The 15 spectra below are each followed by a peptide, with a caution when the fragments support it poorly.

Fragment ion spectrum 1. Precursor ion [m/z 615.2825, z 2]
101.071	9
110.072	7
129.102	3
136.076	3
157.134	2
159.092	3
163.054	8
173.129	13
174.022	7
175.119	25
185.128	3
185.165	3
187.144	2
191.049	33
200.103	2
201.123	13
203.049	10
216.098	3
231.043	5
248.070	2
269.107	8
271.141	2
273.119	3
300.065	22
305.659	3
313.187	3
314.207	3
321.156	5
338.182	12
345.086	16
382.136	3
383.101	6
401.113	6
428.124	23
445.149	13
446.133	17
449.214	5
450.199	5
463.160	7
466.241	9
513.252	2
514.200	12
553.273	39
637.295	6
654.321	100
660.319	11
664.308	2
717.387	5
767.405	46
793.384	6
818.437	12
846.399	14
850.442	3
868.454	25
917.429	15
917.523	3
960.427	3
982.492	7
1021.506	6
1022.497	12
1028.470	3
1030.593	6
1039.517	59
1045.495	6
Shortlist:
- [Carbamyl]-M[Oxidation]GNTLTSQYR (very likely, 90%)
Monoisotopic mass: 1228.5506 Da
Bond coverage: 9 of 9
Precursor neutral mass: 1228.550 Da
Order not shown by the fragments: none
Interpreted peaks: 175.119 [y1+], 338.182 [y2+], 466.241 [y3+], 553.273 [y4+], 654.321 [y5+], 767.405 [y6+], 868.454 [y7+], 982.492 [y8+], 1039.517 [y9+], 191.049 [b1+], 248.070 [b2+], 463.160 [b4+], 321.156 [y2-NH3+], 449.214 [y3-NH3+], 637.295 [y5-NH3+], 850.442 [y7-H2O+], 1021.506 [y9-H2O+], 1022.497 [y9-NH3+], 345.086 [b3-NH3+], 445.149 [b4-H2O+], 446.133 [b4-NH3+], 163.054 [a1+], 216.098 [internal NT], 273.119 [internal GNT], 101.071 [immonium Q], 136.076 [immonium Y]

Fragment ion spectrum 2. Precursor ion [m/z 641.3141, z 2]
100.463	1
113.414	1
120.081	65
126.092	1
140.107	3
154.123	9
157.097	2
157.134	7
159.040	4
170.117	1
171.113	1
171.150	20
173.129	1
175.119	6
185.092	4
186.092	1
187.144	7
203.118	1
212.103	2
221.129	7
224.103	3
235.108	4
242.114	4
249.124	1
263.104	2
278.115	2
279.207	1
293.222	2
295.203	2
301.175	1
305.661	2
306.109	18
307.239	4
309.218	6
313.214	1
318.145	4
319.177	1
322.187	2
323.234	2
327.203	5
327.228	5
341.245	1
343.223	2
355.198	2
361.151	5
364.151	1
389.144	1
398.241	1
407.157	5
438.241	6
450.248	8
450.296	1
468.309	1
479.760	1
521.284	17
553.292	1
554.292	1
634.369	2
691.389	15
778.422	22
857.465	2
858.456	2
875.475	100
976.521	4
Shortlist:
- [Carbamyl]-DFTPSGIAGAFR (very likely, 85%)
Monoisotopic mass: 1280.6150 Da
Bond coverage: 10 of 11
Precursor neutral mass: 1280.614 Da
Order not shown by the fragments: G9-A10
Interpreted peaks: 175.119 [y1+], 322.187 [y2+], 450.248 [y4+], 521.284 [y5+], 634.369 [y6+], 691.389 [y7+], 778.422 [y8+], 875.475 [y9+], 438.241 [y9++], 976.521 [y10+], 159.040 [b1+], 306.109 [b2+], 407.157 [b3+], 857.465 [y9-H2O+], 479.760 [y10-H2O++], 553.292 [y11-H2O++], 389.144 [b3-H2O+], 278.115 [a2+], 157.097 [internal PS-CO], 171.113 [internal GI], 185.092 [internal PS], 221.129 [internal FT-CO], 224.103 [internal PSG-H2O], 242.114 [internal PSG], 249.124 [internal FT], 355.198 [internal PSGI], 120.081 [immonium F]

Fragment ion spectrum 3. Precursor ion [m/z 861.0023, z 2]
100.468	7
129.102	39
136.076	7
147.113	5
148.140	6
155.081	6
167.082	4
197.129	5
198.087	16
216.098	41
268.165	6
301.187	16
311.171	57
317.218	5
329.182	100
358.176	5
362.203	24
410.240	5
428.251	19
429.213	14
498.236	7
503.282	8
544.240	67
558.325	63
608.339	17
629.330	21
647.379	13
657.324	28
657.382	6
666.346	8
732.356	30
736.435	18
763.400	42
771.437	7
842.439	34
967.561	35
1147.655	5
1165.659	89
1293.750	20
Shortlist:
- [Carbamyl]-ATLVKPTPVNVPVSQK (very likely, 85%)
Monoisotopic mass: 1719.9883 Da
Bond coverage: 9 of 15
Precursor neutral mass: 1719.990 Da
Order not shown by the fragments: A1-T2, P6-T7, P8-V9, N10-V11, P12-V13, S14-Q15
Interpreted peaks: 147.113 [y1+], 362.203 [y3+], 558.325 [y5+], 771.437 [y7+], 967.561 [y9+], 1165.659 [y11+], 1293.750 [y12+], 647.379 [y12++], 216.098 [b2+], 329.182 [b3+], 428.251 [b4+], 129.102 [y1-H2O+], 1147.655 [y11-H2O+], 198.087 [b2-H2O+], 311.171 [b3-H2O+], 410.240 [b4-H2O+], 736.435 [b7-H2O+], 301.187 [a3+], 197.129 [internal PV], 608.339 [internal PTPVNV]

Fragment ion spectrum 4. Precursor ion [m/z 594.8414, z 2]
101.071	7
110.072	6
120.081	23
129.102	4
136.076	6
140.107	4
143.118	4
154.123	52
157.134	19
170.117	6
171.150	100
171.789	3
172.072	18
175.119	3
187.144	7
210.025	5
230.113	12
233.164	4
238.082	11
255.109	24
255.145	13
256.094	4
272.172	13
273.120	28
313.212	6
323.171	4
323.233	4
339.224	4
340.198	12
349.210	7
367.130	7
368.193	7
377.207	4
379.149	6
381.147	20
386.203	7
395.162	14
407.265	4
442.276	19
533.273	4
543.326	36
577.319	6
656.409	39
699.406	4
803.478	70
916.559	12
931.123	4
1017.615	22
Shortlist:
- [Carbamyl]-QTLFITGLPR (very likely, 90%)
Monoisotopic mass: 1187.6663 Da
Bond coverage: 8 of 9
Precursor neutral mass: 1187.668 Da
Order not shown by the fragments: G7-L8
Interpreted peaks: 175.119 [y1+], 272.172 [y2+], 442.276 [y4+], 543.326 [y5+], 656.409 [y6+], 803.478 [y7+], 916.559 [y8+], 1017.615 [y9+], 172.072 [b1+], 273.120 [b2+], 386.203 [b3+], 533.273 [b4+], 255.145 [y2-NH3+], 255.109 [b2-H2O+], 256.094 [b2-NH3+], 368.193 [b3-H2O+], 101.071 [immonium Q], 120.081 [immonium F]

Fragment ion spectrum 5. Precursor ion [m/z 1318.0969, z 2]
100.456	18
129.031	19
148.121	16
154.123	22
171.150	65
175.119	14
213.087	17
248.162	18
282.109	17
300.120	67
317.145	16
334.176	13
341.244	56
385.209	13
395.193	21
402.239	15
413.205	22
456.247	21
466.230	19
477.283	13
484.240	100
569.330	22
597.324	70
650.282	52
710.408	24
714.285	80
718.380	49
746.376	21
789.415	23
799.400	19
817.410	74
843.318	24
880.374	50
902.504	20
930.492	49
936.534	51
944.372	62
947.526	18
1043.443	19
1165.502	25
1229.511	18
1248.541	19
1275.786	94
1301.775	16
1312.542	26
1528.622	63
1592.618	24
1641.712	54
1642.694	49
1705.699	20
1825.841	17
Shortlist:
- YGLPDSLAILSEM[Oxidation]GEVTEGMM[Dioxidation]DTK (long shot, 20%)
- YGLPDSLAILSEM[Oxidation]GEVTEGM[Dioxidation]MDTK (long shot, 20%)
The peaks do not settle the modification site.
Precursor neutral mass: 2634.179 Da
Interpreted peaks (top candidate): 248.162 [y2+], 714.285 [y6+], 843.318 [y7+], 944.372 [y8+], 1043.443 [y9+], 1229.511 [y11+], 1592.618 [y14+], 1705.699 [y15+], 334.176 [b3+], 746.376 [b7+], 817.410 [b8+], 930.492 [b9+], 1312.542 [y12-CH4SO+], 1528.622 [y14-CH4SO+], 1641.712 [y15-CH4SO+], 799.400 [b8-H2O+], 718.380 [a7+], 789.415 [a8+], 902.504 [a9+], 282.109 [internal PDS-H2O], 300.120 [internal PDS], 413.205 [internal LPDS], 484.240 [internal PDSLA], 597.324 [internal PDSLAI]

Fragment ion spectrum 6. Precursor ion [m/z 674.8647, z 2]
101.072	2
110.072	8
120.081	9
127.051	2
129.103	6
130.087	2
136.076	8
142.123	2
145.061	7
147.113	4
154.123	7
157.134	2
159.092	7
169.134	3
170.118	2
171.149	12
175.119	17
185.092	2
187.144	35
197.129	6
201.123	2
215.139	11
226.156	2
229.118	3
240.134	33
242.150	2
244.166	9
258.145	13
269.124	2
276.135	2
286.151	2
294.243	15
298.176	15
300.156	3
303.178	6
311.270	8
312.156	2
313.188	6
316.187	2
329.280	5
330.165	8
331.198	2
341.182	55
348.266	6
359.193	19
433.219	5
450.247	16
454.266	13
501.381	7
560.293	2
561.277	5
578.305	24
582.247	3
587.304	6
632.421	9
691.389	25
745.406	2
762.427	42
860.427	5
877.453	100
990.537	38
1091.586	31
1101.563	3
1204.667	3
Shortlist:
- [Carbamyl]-TLTIDAIQFQR (very likely, 90%)
Monoisotopic mass: 1347.7147 Da
Bond coverage: 10 of 10
Precursor neutral mass: 1347.715 Da
Order not shown by the fragments: none
Interpreted peaks: 175.119 [y1+], 303.178 [y2+], 450.247 [y3+], 578.305 [y4+], 691.389 [y5+], 762.427 [y6+], 877.453 [y7+], 990.537 [y8+], 1091.586 [y9+], 1204.667 [y10+], 145.061 [b1+], 258.145 [b2+], 359.193 [b3+], 587.304 [b5+], 286.151 [y2-NH3+], 433.219 [y3-NH3+], 560.293 [y4-H2O+], 561.277 [y4-NH3+], 745.406 [y6-NH3+], 860.427 [y7-NH3+], 240.134 [b2-H2O+], 341.182 [b3-H2O+], 454.266 [b4-H2O+], 331.198 [a3+], 187.144 [internal LT-CO], 197.129 [internal LT-H2O], 201.123 [internal ID-CO], 215.139 [internal LT], 229.118 [internal ID], 242.150 [internal IQ], 276.135 [internal QF], 300.156 [internal IDA], 312.156 [internal TID-H2O], 313.188 [internal AIQ], 330.165 [internal TID], 101.072 [immonium Q], 120.081 [immonium F]

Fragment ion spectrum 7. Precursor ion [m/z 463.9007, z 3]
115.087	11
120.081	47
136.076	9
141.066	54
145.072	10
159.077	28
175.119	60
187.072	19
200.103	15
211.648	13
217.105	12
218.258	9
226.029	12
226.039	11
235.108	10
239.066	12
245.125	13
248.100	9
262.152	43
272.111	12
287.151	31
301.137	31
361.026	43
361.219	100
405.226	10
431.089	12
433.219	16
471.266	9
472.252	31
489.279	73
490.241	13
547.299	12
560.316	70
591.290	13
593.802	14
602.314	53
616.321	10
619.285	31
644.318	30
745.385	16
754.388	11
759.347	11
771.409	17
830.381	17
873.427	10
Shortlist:
- ADFREPNAQVSR (near certain, 99%)
Monoisotopic mass: 1388.6797 Da
Bond coverage: 8 of 11
Precursor neutral mass: 1388.680 Da
Order not shown by the fragments: A1-D2, F3-R4, P6-N7
Interpreted peaks: 175.119 [y1+], 262.152 [y2+], 361.219 [y3+], 489.279 [y4+], 560.316 [y5+], 771.409 [y7+], 602.314 [y10++], 187.072 [b2+], 490.241 [b4+], 619.285 [b5+], 830.381 [b7+], 245.125 [y2-NH3+], 471.266 [y4-H2O+], 472.252 [y4-NH3+], 754.388 [y7-NH3+], 593.802 [y10-NH3++], 301.137 [b5-H2O++], 159.077 [a2+], 591.290 [a5+], 200.103 [internal AQ], 433.219 [internal FRE], 120.081 [immonium F]

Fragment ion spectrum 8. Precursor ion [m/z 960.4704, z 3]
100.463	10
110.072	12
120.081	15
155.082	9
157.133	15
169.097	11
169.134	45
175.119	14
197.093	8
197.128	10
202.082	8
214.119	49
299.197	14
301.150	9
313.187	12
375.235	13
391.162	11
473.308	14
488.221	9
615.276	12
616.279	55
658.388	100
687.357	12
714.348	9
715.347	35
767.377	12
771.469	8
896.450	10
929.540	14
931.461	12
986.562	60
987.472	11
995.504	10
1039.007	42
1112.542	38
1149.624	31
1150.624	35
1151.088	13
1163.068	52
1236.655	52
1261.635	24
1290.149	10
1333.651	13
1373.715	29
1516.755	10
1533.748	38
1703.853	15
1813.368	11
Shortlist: unidentified
Precursor neutral mass: 2878.389 Da

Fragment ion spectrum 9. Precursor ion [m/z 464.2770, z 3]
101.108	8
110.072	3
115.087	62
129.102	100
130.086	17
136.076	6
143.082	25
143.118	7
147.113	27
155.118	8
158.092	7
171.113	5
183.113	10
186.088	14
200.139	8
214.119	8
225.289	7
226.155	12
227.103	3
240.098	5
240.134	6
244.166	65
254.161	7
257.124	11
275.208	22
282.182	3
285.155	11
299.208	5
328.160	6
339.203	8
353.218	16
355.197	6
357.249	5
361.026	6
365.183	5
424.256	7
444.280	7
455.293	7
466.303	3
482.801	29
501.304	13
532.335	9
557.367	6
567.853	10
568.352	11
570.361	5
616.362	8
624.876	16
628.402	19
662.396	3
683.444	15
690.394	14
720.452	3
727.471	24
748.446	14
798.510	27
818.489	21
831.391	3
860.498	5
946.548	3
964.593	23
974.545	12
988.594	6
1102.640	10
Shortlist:
- [Carbamyl]-VNAVPRPIPEKK (very likely, 85%)
Monoisotopic mass: 1389.8092 Da
Bond coverage: 7 of 11
Precursor neutral mass: 1389.809 Da
Order not shown by the fragments: P5-I8, P9-E10
Interpreted peaks: 147.113 [y1+], 275.208 [y2+], 501.304 [y4+], 964.593 [y8+], 482.801 [y8++], 532.335 [y9++], 567.853 [y10++], 624.876 [y11++], 143.082 [b1+], 257.124 [b2+], 328.160 [b3+], 129.102 [y1-H2O+], 130.086 [y1-NH3+], 616.362 [y11-NH3++], 240.098 [b2-NH3+], 115.087 [a1+], 285.155 [internal NAV], 355.197 [internal PEK], 690.394 [internal PRPIPE], 101.108 [immonium K], 568.352 [y10++ 13C]

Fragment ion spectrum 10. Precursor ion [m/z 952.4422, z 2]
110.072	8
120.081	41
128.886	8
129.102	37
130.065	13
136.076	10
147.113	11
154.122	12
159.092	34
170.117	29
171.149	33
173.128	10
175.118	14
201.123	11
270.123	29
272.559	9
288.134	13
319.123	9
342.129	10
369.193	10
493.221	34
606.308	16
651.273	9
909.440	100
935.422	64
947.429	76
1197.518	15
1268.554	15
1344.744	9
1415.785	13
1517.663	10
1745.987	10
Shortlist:
- WTVTFASYPEDIC[Carbamidomethyl]WK as its M+1 isotope (near certain, 99%)
Monoisotopic mass: 1901.8658 Da
Bond coverage: 7 of 14
Precursor neutral mass: 1902.870 Da (M+1 peak)
Order not shown by the fragments: W1-T2, V3-F5, S7-Y8, P9-D11, C13-W14
Interpreted peaks: 147.113 [y1+], 493.221 [y3+], 606.308 [y4+], 947.429 [y7+], 1197.518 [y9+], 1268.554 [y10+], 288.134 [b2+], 129.102 [y1-H2O+], 270.123 [b2-H2O+], 369.193 [b3-H2O+], 173.128 [internal TV-CO], 201.123 [internal TV], 342.129 [internal PED], 120.081 [immonium F], 136.076 [immonium Y], 159.092 [immonium W]

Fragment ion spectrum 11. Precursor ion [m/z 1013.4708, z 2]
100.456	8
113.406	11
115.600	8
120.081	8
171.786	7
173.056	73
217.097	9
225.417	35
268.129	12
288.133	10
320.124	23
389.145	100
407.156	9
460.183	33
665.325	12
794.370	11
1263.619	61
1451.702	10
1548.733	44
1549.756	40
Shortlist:
- [Carbamyl]-EFSAPSTPTGTLEFAGGDAK (toss-up, 40%)
Precursor neutral mass: 2024.927 Da
Interpreted peaks: 665.325 [y7+], 794.370 [y8+], 1263.619 [y13+], 1451.702 [y15+], 173.056 [b1+], 320.124 [b2+], 407.156 [b3+], 389.145 [b3-H2O+], 460.183 [b4-H2O+], 120.081 [immonium F]

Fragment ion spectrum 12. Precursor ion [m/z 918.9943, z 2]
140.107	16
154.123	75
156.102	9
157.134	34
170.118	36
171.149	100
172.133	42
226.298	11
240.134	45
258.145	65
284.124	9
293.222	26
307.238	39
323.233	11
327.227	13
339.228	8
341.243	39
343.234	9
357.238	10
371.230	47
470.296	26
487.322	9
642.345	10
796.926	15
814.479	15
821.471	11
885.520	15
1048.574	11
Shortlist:
- [Carbamyl]-TLLVDGFYAAQQVLQK (very likely, 90%)
Monoisotopic mass: 1835.9781 Da
Bond coverage: 8 of 15
Precursor neutral mass: 1835.974 Da
Order not shown by the fragments: T1-L2, D5-G6, A10-Q12, V13-K16
Interpreted peaks: 487.322 [y4+], 814.479 [y7+], 885.520 [y8+], 1048.574 [y9+], 258.145 [b2+], 371.230 [b3+], 470.296 [b4+], 642.345 [b6+], 240.134 [b2-H2O+], 343.234 [a3+]

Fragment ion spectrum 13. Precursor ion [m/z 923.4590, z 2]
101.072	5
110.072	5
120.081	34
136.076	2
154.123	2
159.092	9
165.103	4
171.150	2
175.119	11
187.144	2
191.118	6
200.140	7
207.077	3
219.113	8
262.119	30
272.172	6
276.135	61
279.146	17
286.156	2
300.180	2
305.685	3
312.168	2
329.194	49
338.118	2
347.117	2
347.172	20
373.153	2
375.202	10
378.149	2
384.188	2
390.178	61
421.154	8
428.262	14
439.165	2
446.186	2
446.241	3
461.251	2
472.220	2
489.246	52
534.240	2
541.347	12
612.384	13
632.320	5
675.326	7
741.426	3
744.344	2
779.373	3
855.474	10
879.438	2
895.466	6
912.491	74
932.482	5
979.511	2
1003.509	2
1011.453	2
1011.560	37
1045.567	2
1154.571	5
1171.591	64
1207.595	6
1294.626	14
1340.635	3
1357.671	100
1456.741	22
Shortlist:
- [Carbamyl]-AFQVWC[Carbamidomethyl]VGNEALVGPR (very likely, 85%)
Monoisotopic mass: 1844.8992 Da
Bond coverage: 14 of 15
Precursor neutral mass: 1844.903 Da
Order not shown by the fragments: A1-F2
Interpreted peaks: 175.119 [y1+], 272.172 [y2+], 329.194 [y3+], 428.262 [y4+], 541.347 [y5+], 612.384 [y6+], 741.426 [y7+], 855.474 [y8+], 912.491 [y9+], 1011.560 [y10+], 1171.591 [y11+], 1357.671 [y12+], 1456.741 [y13+], 262.119 [b2+], 390.178 [b3+], 489.246 [b4+], 675.326 [b5+], 312.168 [y3-NH3+], 895.466 [y9-NH3+], 1154.571 [y11-NH3+], 1340.635 [y12-NH3+], 373.153 [b3-NH3+], 472.220 [b4-NH3+], 461.251 [a4+], 276.135 [internal FQ], 286.156 [internal VW], 347.117 [internal WC[Carbamidomethyl]], 375.202 [internal FQV], 446.186 [internal VWC[Carbamidomethyl]], 101.072 [immonium Q], 120.081 [immonium F], 159.092 [immonium W]

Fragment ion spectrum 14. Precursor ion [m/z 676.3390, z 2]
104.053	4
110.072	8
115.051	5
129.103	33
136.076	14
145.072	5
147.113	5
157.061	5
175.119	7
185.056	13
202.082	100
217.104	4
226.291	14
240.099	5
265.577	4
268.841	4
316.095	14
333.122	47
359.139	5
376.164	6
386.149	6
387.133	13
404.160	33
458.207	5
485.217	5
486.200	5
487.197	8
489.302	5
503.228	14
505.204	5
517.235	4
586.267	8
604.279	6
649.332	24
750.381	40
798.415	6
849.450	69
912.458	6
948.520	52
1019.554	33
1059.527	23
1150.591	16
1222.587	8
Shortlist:
- SNMAVVTC[Carbamidomethyl]GSVVK (near certain, 99%)
Monoisotopic mass: 1350.6636 Da
Bond coverage: 8 of 12
Precursor neutral mass: 1350.663 Da
Peptide ends: one end was not made by the enzyme
Order not shown by the fragments: S1-N2, G9-V12
Interpreted peaks: 147.113 [y1+], 489.302 [y5+], 649.332 [y6+], 750.381 [y7+], 849.450 [y8+], 948.520 [y9+], 1019.554 [y10+], 1150.591 [y11+], 202.082 [b2+], 333.122 [b3+], 404.160 [b4+], 503.228 [b5+], 129.103 [y1-H2O+], 185.056 [b2-NH3+], 316.095 [b3-NH3+], 386.149 [b4-H2O+], 387.133 [b4-NH3+], 485.217 [b5-H2O+], 486.200 [b5-NH3+], 376.164 [a4+], 104.053 [immonium M]

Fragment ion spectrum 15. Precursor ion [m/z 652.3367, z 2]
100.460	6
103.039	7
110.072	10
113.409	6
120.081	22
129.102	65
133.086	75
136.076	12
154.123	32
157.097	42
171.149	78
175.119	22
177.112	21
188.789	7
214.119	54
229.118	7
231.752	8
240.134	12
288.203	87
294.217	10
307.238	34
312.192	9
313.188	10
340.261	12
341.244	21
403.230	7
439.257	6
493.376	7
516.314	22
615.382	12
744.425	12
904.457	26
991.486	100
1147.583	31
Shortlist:
- [Carbamyl]-LGVSC[Carbamidomethyl]EVIDLR (very likely, 90%)
Monoisotopic mass: 1302.6602 Da
Bond coverage: 10 of 10
Precursor neutral mass: 1302.659 Da
Order not shown by the fragments: none
Interpreted peaks: 175.119 [y1+], 288.203 [y2+], 403.230 [y3+], 516.314 [y4+], 615.382 [y5+], 744.425 [y6+], 904.457 [y7+], 991.486 [y8+], 1147.583 [y10+], 157.097 [b1+], 214.119 [b2+], 313.188 [b3+], 129.102 [a1+], 229.118 [internal EV]

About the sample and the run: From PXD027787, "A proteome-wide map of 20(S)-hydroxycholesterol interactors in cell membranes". Material from Mus musculus was analysed. Biotinylated probe pulldowns from NIH3T3 cell lysates; on-bead reduction, alkylation and trypsin digestion; C18 stage-tip desalting; TMT6/TMT10 labelling or label-free; Orbitrap Eclipse with real-time search and Q Exactive HF. Conditions of this sample: strain: NIH3T3; material: cell lysate; extract: biotinylated 20(S)-hydroxycholesterol probe pulldown. Proteolysis: trypsin. MS/MS fragmentation: HCD.